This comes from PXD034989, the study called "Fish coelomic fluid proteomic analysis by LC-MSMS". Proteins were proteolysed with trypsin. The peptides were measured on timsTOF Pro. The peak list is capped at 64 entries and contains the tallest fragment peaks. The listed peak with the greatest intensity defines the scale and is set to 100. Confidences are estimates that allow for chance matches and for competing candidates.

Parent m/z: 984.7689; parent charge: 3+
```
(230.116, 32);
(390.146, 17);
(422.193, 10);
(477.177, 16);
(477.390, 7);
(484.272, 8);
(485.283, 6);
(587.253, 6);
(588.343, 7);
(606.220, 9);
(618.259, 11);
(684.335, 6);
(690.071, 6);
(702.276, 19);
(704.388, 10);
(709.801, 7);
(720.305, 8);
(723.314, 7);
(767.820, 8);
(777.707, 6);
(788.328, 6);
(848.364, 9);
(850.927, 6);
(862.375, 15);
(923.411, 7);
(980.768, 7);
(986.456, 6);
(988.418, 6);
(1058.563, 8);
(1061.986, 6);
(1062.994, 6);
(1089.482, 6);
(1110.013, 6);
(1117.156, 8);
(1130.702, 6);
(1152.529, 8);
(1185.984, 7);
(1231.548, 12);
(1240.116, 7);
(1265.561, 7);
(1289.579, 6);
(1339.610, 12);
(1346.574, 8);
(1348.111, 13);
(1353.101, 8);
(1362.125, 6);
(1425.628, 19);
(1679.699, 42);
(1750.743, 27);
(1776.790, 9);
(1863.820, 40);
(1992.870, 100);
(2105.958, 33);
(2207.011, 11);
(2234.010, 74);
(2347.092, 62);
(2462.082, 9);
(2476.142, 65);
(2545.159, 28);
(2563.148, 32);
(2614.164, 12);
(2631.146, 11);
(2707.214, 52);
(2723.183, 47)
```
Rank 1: SPEC[Carbamidomethyl]LDYSSHLENFALELQLESC[Carbamidomethyl]PN (prob. 0.99)
Error: -3.5 ppm | Explained intensity: 64% | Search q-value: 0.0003 | Precursor neutral mass: 2951.285 Da | Order taken from the database: S1-L5, Y7-E12, N13-F14, P24-N25
What each peak is: 1992.870 is b17; 2234.010 is b19; 2476.142 is b21; 2347.092 is b20; 2723.183 is b23; 1679.699 is b14; 1863.820 is b16; 2105.958 is b18; 230.116 is y2; 2563.148 is b22; 2545.159 is b22-H2O; 1750.743 is b15; 702.276 is b6; 390.146 is y3; 477.177 is y4; 1231.548 is y21-NH3++; 606.220 is y5; 1353.101 is b23-H2O++; 923.411 is b16-H2O++; 709.801 is b12++; 587.253 is b5; 988.418 is b17-NH3++; 1089.482 is y9